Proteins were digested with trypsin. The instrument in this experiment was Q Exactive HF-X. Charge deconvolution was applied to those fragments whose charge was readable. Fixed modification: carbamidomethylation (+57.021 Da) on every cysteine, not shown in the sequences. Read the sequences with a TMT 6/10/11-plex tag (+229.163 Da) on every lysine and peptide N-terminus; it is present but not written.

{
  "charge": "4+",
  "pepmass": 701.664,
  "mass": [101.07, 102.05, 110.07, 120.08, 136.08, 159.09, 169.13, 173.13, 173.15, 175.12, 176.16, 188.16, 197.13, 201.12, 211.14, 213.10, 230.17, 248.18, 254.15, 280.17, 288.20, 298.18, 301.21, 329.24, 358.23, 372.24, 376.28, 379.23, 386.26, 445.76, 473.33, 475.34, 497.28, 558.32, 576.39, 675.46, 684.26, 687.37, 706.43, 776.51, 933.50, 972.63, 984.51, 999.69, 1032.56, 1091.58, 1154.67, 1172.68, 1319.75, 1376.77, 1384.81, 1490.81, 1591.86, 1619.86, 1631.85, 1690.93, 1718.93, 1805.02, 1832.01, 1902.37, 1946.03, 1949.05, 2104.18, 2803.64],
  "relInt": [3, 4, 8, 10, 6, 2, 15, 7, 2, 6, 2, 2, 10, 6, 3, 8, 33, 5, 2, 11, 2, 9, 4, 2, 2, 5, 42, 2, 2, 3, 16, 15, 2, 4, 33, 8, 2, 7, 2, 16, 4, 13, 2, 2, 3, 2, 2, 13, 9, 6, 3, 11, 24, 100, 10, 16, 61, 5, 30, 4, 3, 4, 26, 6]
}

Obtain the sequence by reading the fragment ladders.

Precursor m/z 701.664, charge 4+, neutral mass 2802.627 Da.

The y ions, taken from the C-terminus, build up from water plus a proton (19.018):
y1 376.28: +357.26 = K(+229.16)
y2 475.34: +99.06 = V
y3 576.39: +101.05 = T
y4 675.46: +99.07 = V
y5 776.51: +101.05 = T
y7 972.63: +196.12 = a gap (could be P + V, in either order)
The gap from the last y ion to the whole peptide (MH+) is 1831.00, which corresponds to a gap, not read here

b series read N-terminus first; origin at a proton (1.007):
b1 301.21: +300.20 = A with the terminal +229.16
b2 372.24: +71.03 = A
b3 558.32: +186.08 = W
b4 687.37: +129.05 = E
b ion 1172.68: +485.31 = a gap (could be K(+229.16) + Q, in either order)
b ion 1319.75: +147.07 = F
b ion 1376.77: +57.02 = G
b ion 1490.81: +114.04 = N
b ion 1619.86: +129.05 = E
b ion 1718.93: +99.07 = V
b ion 1832.01: +113.08 = L/I

Result: AAWE[485.31 Da]FGNEVL[196.12 Da]TVTVK, incomplete where a mass is shown. Each L may be isoleucine.

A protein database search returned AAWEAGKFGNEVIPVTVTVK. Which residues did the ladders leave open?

AGK[TMT6plex] accounts for the 485.31 gap (calc. 485.316).
PV accounts for the 196.12 gap (calc. 196.121).
Calculated mass 2802.625 Da; observed 2802.627 Da.

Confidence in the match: confident, 99%
Peaks accounted for:
102.05 E immonium
120.08 F immonium
159.09 W immonium
169.13 PV-CO internal
173.13 VT-CO internal
197.13 PV internal
201.12 VT internal
211.14 IP internal
230.17 cleaved tag
280.17 PVT-H2O internal
298.18 PVT internal
301.21 b1
372.24 b2
376.28 y1
475.34 y2
558.32 b3
576.39 y3
675.46 y4
687.37 b4
706.43 y16^3+
776.51 y5
972.63 y7
1154.67 b7-H2O
1172.68 b7
1319.75 b8
1376.77 b9
1490.81 b10
1591.86 a11
1619.86 b11
1690.93 a12
1718.93 b12
1832.01 b13
2803.64 precursor